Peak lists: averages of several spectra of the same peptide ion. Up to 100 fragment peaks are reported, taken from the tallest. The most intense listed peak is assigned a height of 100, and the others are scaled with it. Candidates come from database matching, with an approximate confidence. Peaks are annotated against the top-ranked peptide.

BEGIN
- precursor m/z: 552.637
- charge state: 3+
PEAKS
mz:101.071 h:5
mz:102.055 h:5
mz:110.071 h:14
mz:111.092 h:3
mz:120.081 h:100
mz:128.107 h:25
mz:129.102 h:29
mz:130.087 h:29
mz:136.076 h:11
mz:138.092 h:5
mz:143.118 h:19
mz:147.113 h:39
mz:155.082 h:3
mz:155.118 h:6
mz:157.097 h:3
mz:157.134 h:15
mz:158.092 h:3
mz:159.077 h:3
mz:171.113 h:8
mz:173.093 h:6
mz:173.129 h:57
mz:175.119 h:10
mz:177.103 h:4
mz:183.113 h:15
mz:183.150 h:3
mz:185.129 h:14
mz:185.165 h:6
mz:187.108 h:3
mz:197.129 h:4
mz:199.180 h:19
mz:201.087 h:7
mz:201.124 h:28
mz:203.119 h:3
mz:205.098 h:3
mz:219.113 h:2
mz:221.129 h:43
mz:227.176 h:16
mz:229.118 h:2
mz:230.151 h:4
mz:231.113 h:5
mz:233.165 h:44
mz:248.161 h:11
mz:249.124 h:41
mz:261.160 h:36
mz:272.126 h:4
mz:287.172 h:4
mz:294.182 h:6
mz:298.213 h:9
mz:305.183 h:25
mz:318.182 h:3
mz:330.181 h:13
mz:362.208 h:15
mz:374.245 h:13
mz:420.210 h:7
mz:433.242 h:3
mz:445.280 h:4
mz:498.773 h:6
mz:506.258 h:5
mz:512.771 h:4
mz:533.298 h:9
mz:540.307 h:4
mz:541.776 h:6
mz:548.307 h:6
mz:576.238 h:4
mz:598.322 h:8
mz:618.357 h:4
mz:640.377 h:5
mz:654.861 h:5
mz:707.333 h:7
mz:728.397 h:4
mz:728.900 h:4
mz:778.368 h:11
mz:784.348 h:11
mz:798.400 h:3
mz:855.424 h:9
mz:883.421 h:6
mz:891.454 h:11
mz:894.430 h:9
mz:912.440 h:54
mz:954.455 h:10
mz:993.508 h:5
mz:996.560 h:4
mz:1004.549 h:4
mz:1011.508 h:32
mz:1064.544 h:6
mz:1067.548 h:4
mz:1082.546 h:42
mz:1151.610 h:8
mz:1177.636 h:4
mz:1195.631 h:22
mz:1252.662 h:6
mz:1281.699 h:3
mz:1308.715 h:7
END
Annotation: 147.113 y1; 248.161 y2; 305.183 y3; 798.400 y8; 855.424 y9; 912.440 y10; 1011.508 y11; 506.258 y11 2+; 1082.546 y12; 541.776 y12 2+; 1195.631 y13; 598.322 y13 2+; 1308.715 y14; 654.861 y14 2+; 728.397 y15 2+; 201.124 b2; 129.102 y1-H2O; 130.087 y1-NH3; 230.151 y2-H2O; 287.172 y3-H2O; 894.430 y10-H2O; 993.508 y11-H2O; 1064.544 y12-H2O; 183.113 b2-H2O; 330.181 b3-H2O; 173.129 a2; 143.118 int(AV-CO); 157.097 int(VG); 157.134 int(LA-CO); 159.077 int(GT); 171.113 int(AV); 185.129 int(LA); 187.108 int(SV); 199.180 int(LL-CO); 221.129 int(TF-CO); 227.176 int(LL); 231.113 int(TF-H2O); 233.165 int(FL-CO); 249.124 int(TF); 261.160 int(FL); 298.213 int(LLA); 362.208 int(TFL); 374.245 int(FLL); 445.280 int(FLLA); 120.081 Imm-F; 728.900 y15 2+ 13C
Assignment: VTFLLAVGGGSVLDGTK plus a sodium ion in place of a proton (+21.982 Da), site not determined [99%]
Protein: NADPH-dependent aldehyde reductase YqhD (yqhD, Q46856)
Protein positions: 86-102

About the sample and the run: The sample comes from Escherichia coli. Fragmentation = HCD.